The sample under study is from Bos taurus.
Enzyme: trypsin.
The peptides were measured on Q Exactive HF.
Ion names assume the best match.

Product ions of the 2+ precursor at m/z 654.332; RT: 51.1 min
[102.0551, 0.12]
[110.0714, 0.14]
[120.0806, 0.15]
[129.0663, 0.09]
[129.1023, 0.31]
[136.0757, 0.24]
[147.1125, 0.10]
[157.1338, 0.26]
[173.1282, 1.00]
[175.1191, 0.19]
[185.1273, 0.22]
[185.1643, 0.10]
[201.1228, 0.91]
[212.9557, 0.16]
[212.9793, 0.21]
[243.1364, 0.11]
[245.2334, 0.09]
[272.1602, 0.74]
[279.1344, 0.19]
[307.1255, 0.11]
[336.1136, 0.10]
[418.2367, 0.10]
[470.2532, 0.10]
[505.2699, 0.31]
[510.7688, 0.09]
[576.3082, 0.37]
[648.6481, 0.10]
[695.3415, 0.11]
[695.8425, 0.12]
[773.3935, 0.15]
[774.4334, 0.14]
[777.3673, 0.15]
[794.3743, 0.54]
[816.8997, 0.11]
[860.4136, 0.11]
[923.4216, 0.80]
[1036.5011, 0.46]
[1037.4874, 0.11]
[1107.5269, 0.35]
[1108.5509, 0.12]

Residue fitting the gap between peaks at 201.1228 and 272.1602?
Gap: 71.0374 | Match: alanine (A) | Residue mass: 71.0371

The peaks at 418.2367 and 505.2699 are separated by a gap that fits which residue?
Spacing 87.0332 -> serine (S), residue mass 87.0320.

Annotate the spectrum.
173.13 a2, 201.12 b2, 923.42 y8, 272.16 b3, 794.37 y7, 1036.50 y9, 576.31 y6, 1107.53 y10, 505.27 y5, 157.13 int LA-CO, 185.13 int LA, 175.12 y1, 102.06 imm. E, 418.24 y4

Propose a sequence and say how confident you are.
SLALEW(diox)ASSGVR (prob. 90%)

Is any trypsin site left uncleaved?
The peptide contains none.

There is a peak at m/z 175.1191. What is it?
That peak, m/z 175.1191, is y1: the last residue (R), charge 1+.

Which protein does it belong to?
Peroxisomal trans-2-enoyl-CoA reductase (PECR, A0AAA9TJG9), residues 206 to 217.